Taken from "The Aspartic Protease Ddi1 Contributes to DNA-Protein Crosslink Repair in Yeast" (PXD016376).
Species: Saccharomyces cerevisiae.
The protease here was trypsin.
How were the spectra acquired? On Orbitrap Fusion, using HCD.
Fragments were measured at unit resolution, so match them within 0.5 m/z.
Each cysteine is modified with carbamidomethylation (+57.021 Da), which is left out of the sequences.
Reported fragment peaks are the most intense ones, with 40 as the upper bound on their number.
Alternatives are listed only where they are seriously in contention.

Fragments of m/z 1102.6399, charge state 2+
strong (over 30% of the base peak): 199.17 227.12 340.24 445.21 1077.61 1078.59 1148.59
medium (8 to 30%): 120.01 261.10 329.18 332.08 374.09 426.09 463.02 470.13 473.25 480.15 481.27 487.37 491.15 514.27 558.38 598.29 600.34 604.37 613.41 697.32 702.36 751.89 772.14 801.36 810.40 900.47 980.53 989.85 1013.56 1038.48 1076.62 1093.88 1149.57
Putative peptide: IILFASGPGTVAPGLIVNSELK(+8.01)
Match confidence: 99%
Close rivals: none close
PTMs: a heavy SILAC label on K22
Elemental formula: C96[13C]6H170N22[15N]2O29
Monoisotopic mass: 2203.2708 Da
Precursor error: -2.5 ppm
Intensity explained: 58%
Bond coverage: 11 of 21
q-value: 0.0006
Species: Saccharomyces cerevisiae
Observed mass: 2203.265 Da
Ion assignments: y10 (1077.61), b2 (227.12), y11 (1148.59), a2 (199.17), b3 (340.24), y10 13C (1078.59), y6 (697.32), y5 (598.29), b7 (702.36), y7 (810.40), precursor-H2O++ (1093.88), y11 13C (1149.57), imm. F (120.01), b4 (487.37), y15++ (751.89), b11-H2O (1038.48), y9 (980.53), b5 (558.38)